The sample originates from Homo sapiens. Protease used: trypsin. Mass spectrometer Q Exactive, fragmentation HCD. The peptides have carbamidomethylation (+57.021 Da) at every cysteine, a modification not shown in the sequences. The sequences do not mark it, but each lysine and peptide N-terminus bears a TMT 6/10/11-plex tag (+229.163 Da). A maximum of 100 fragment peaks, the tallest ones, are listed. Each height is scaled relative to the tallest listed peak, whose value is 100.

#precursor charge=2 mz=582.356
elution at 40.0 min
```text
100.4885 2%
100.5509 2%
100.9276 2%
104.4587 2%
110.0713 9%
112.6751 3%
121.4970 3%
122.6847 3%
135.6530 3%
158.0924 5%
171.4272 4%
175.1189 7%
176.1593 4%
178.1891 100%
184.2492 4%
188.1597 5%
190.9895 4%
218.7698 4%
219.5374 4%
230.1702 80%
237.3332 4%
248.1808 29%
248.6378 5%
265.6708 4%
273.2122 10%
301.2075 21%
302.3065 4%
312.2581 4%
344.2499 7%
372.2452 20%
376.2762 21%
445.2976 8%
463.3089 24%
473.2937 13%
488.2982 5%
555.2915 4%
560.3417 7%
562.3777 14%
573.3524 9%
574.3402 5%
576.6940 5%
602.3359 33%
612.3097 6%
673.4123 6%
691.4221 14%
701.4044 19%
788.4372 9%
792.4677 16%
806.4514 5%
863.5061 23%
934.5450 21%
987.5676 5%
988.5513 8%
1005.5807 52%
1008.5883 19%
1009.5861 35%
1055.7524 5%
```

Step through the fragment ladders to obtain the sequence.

At charge 2+, a precursor m/z of 582.356 gives a neutral mass of 1162.697 Da.

y series read C-terminus first; origin at water plus a proton (19.018):
y1 376.2762: +357.2584 = K(+229.16)
y2 463.3089: +87.0327 = S
y3 562.3777: +99.0688 = V
y4 691.4221: +129.0444 = E
y5 792.4677: +101.0456 = T
y6 863.5061: +71.0384 = A
The gap from the last y ion to the whole peptide (MH+) is 300.20, which corresponds to A with the terminal +229.16

b series, read from the N-terminus, beginning at a proton (1.007):
b1 301.2075: +300.2002 = A with the terminal +229.16
b2 372.2452: +71.0377 = A
b3 473.2937: +101.0485 = T
b4 602.3359: +129.0422 = E
b5 701.4044: +99.0685 = V
b6 788.4372: +87.0328 = S
Remaining mass between the last b ion and MH+ - H2O: 357.26 = K(+229.16)

Calculated mass 1162.696 Da; matched peptide AATEVSK.

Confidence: confident, 99%
Interpreted peaks:
m/z 230.17: whole tag
m/z 602.34: b4
m/z 463.31: y2
m/z 863.51: y6
m/z 301.21: b1
m/z 376.28: y1
m/z 372.25: b2
m/z 701.40: b5
m/z 792.47: y5
m/z 562.38: y3
m/z 691.42: y4
m/z 473.29: b3
m/z 273.21: a1
m/z 573.35: prec-H2O²⁺
m/z 788.44: b6
m/z 445.30: a3
m/z 344.25: a2
m/z 673.41: y4-H2O
m/z 574.34: a4